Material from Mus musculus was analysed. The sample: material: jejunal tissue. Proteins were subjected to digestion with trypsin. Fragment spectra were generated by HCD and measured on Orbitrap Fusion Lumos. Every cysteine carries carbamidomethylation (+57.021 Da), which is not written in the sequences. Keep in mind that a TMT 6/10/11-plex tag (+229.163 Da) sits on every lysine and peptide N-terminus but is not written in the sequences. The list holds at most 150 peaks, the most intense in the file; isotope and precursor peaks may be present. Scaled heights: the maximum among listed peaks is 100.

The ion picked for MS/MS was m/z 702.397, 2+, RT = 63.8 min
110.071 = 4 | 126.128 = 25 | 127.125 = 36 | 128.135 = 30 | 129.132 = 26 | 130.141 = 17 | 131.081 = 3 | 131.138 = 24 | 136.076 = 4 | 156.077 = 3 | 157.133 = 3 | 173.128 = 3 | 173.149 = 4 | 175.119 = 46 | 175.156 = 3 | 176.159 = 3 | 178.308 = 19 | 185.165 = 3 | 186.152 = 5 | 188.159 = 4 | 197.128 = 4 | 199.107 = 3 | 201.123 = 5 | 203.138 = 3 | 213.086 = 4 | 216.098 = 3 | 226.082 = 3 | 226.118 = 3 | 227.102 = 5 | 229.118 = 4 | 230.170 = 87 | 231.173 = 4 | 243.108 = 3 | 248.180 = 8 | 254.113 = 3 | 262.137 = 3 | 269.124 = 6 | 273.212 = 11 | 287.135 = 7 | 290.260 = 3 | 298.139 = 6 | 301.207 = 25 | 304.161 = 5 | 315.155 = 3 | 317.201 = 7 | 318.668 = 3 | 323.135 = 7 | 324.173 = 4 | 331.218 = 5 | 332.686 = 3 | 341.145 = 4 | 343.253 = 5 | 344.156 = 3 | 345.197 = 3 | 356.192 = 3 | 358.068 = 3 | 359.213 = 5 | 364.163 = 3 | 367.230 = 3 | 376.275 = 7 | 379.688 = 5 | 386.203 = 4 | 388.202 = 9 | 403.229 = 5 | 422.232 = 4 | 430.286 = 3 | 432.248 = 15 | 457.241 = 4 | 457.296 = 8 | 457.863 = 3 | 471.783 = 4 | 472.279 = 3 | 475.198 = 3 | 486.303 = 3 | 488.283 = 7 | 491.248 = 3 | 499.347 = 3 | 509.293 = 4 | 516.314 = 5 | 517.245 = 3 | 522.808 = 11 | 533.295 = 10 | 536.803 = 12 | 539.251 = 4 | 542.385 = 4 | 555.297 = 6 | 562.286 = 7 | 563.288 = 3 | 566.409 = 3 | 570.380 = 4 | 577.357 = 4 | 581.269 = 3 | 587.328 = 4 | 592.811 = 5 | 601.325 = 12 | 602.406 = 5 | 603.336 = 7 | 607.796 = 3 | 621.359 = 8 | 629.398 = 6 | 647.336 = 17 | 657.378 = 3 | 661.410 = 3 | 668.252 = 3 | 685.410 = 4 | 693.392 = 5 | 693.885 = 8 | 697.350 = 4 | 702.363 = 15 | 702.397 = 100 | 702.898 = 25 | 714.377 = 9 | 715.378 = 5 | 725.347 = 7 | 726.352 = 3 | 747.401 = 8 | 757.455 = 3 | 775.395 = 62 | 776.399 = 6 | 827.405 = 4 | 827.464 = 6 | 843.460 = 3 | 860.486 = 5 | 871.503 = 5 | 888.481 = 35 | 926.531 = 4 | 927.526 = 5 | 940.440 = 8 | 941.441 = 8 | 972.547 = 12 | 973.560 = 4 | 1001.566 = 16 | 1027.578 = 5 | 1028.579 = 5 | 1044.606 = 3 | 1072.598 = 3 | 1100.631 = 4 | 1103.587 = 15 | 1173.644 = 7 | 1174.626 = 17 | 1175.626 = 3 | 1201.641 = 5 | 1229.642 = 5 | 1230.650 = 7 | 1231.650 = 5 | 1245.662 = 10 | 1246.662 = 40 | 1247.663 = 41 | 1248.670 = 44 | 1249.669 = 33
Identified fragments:
y1 +R: 175.119
y2 +E: 304.161
y3 +V: 403.229
y4 +L: 516.314
y5 +I: 629.398
y6 +Q: 757.455
y7 +N: 871.503
y8 +T: 972.547
y9 +M: 1103.587
b1 +A: 301.207
b2 +M: 432.248
b3 +T: 533.295
b4 +N: 647.336
b5 +Q: 775.395
b6 +I: 888.481
b7 +L: 1001.566
b8 +V: 1100.631
y2-NH3: 287.135
y3-NH3: 386.203
a1: 273.212
a5: 747.401
a6: 860.486
precursor-H2O++: 693.392
precursor-NH3++: 693.885
precursor++: 702.397
TNQ internal: 344.156
NQI internal: 356.192
TNQI internal: 457.241
MTNQ internal: 475.198
intact tag: 230.170
reporter ion: 126.128
reporter ion: 127.125
reporter ion: 128.135
reporter ion: 129.132
reporter ion: 130.141
reporter ion: 131.138
intact tag isotope: 231.173
precursor++ isotope: 702.898
b5 isotope: 776.399
Peptide call: AMTNQILVER (firm)
Formula: C57[13C]4H107N16[15N]O18S
Bonds covered: 9 of 9
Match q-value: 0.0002
Protein: Carbamoyl-phosphate synthase [ammonia], mitochondrial (Cps1, Q8C196)
Location: 615-624
Neutral mass: 1402.779 Da
Peptide ends: one end was not made by the enzyme